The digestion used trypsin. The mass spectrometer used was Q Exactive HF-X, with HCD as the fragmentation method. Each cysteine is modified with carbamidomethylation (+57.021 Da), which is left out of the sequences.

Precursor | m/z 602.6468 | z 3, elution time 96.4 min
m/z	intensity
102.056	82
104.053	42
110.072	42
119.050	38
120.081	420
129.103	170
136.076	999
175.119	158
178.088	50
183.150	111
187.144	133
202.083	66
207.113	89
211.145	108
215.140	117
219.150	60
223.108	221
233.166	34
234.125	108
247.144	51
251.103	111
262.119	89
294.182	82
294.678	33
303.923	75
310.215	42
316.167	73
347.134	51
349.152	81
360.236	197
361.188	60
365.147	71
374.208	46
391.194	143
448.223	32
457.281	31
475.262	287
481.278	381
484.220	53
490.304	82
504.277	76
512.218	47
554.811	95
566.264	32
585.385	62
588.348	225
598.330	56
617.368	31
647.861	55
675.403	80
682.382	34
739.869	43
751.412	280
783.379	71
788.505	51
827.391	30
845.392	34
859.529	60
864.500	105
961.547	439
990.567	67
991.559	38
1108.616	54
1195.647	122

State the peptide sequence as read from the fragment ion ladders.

The precursor ion at m/z 602.6468 carries charge 3+, so its neutral mass is 1804.919 Da.

y ladder as read from the C-terminus, with water plus a proton (19.018) as the base:
y1 175.119: +156.101 = R
y3 360.236: +185.117 = tentatively G + K, order unknown
y4 475.262: +115.026 = possibly D
y5 588.348: +113.086 = L/I
y6 751.412: +163.064 = Y
y7 864.500: +113.088 = L/I
y8 961.547: +97.047 = P
y9 1108.616: +147.069 = F
y10 1195.647: +87.031 = S
Step from the final y ion to the whole peptide (MH+): 610.28 = a gap, not read here

b series | from N-terminus | start H+ (1.007):
b2 251.103: +250.096 = tentatively S + Y, order unknown
b3 365.147: +114.044 = N
b4 512.218: +147.071 = F
b? 845.392: +333.174 = a gap, not read here

Joining the ladders at b 512.218 and y 1195.647: 99.07 = V

Combined: [250.096 Da]NFVSFPLYL[115.026 Da][185.117 Da]R. These steps give only the mass of each gap. L = Leu or Ile.

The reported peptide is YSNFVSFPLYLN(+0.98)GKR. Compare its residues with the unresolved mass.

YS accounts for the 250.096 gap (calc. 250.095).
N(+0.98) accounts for the 115.026 gap (calc. 115.027).
GK accounts for the 185.117 gap (calc. 185.116).
The peptide's calculated mass is 1804.915 Da.

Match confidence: confident
What each peak is: Imm-F (120.081); Imm-Y (136.076); y1 (175.119); internal PL-CO (183.150); internal SN (202.083); internal PL (211.145); internal FV-CO (219.150); a2 (223.108); internal NF-CO (234.125); internal FV (247.144); b2 (251.103); internal NF (262.119); y5²⁺ (294.678); b3-H2O (347.134); internal SNF (349.152); y3 (360.236); internal NFV (361.188); b3 (365.147); internal PLY (374.208); internal SNFV (448.223); y4 (475.262); y8²⁺ (481.278); a4 (484.220); b4 (512.218); y9²⁺ (554.811); y5 (588.348); y10²⁺ (598.330); y11²⁺ (647.861); y6 (751.412); b7 (845.392); y7 (864.500); y8 (961.547); y9 (1108.616); y10 (1195.647)